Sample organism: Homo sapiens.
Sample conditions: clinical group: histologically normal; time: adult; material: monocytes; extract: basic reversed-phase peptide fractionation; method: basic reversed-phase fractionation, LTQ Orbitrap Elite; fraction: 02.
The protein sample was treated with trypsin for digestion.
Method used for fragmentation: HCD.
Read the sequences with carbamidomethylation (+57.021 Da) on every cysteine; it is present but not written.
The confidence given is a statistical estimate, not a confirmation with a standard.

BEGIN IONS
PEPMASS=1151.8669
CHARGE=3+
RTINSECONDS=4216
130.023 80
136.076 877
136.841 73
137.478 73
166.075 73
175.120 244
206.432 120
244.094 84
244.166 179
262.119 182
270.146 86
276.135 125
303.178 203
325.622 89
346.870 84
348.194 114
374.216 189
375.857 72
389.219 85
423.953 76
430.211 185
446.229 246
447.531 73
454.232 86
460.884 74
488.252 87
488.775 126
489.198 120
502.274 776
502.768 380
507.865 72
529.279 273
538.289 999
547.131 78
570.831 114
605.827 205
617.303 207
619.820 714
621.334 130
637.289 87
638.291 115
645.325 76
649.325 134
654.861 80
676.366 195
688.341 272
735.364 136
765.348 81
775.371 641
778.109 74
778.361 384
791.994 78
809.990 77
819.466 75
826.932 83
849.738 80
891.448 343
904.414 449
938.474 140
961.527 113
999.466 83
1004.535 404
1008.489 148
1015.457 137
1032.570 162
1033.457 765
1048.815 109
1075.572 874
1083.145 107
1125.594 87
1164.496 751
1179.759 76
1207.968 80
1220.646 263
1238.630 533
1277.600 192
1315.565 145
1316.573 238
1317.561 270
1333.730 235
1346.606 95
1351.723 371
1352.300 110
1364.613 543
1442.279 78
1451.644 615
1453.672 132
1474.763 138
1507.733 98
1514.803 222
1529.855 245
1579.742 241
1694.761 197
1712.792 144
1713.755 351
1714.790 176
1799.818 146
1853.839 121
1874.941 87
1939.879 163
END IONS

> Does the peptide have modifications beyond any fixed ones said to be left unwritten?
Yes, namely carbamylation on the N-terminus.

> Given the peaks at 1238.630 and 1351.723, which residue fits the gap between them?
The spacing of 113.093 matches leucine or isoleucine (L/I), whose residue mass is 113.084.

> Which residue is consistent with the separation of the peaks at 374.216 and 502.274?
A difference of 128.058 is observed; it matches glutamine (Q), residue mass 128.059.

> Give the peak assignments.
y1 +R 175.120; y2 +Q 303.178; y3 +A 374.216; y4 +Q 502.274; y5 +D 617.303; y6 +A 688.341; y7 +S 775.371; y8 +E 904.414; y9 +E 1033.457; y10 +M 1164.496; y11 +L 1277.600; y12 +S 1364.613; y13 +S 1451.644; b2 +[+43.0058]-AF 262.119; b5 +IHH 649.325; b6 +E 778.361; b7 +L 891.448; b7++ 446.229; b8 +L 1004.535; b8++ 502.768; b9 +A 1075.572; b9++ 538.289; b10 +Y 1238.630; b10++ 619.820; b11 +L 1351.723; b11++ 676.366; b12 +Y 1514.803; y9-H2O 1015.457; y12-H2O 1346.606; b9-H2O++ 529.279; int(DQ) 244.094; int(LAY) 348.194; imm Y 136.076

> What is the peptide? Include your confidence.
[+43.0058]-AFIHHELLAYLYSSADQSSLMEESADQAQR, probability 0.90

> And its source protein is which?
Dynamin-2 (DNM2, P50570), residues 689 to 718.

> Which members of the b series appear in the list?
b2, b5, b6, b7, b8, b9, b10, b11 and b12.